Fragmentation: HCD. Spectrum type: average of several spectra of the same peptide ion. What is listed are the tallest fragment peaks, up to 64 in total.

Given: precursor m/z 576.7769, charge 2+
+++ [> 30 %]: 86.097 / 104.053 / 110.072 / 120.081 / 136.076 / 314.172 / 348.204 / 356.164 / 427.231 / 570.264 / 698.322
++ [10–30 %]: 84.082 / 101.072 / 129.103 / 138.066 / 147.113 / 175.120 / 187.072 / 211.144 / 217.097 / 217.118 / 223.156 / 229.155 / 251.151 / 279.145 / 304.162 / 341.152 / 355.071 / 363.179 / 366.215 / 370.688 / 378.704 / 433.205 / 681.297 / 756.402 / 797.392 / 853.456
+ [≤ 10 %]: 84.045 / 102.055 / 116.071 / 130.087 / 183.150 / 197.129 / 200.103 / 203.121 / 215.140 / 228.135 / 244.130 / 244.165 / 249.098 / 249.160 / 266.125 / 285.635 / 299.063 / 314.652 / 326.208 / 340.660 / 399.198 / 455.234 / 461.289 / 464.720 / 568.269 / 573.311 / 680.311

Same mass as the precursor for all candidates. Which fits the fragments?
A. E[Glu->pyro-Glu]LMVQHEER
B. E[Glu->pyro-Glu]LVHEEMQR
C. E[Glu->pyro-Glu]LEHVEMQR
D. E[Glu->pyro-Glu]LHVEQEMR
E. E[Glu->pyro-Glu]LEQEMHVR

(A)
b and y ions with a match: 11 for A, 2 for B, 2 for C, 2 for D and 2 for E.

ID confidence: almost certain, 99%
Ion assignments: [(84.045, "a1"), (86.097, "imm L/I"), (101.072, "imm Q"), (102.055, "imm E"), (104.053, "imm M"), (110.072, "imm H"), (175.120, "y1"), (197.129, "a2"), (228.135, "internal VQ"), (266.125, "internal QH"), (285.635, "y4(2+)"), (304.162, "y2"), (340.660, "y5-H2O(2+)"), (341.152, "y5-NH3(2+)"), (356.164, "b3"), (399.198, "y6(2+)"), (427.231, "a4"), (433.205, "y3"), (455.234, "b4"), (464.720, "y7(2+)"), (568.269, "precursor-NH3(2+)"), (570.264, "y4"), (680.311, "y5-H2O"), (681.297, "y5-NH3"), (698.322, "y5"), (797.392, "y6")]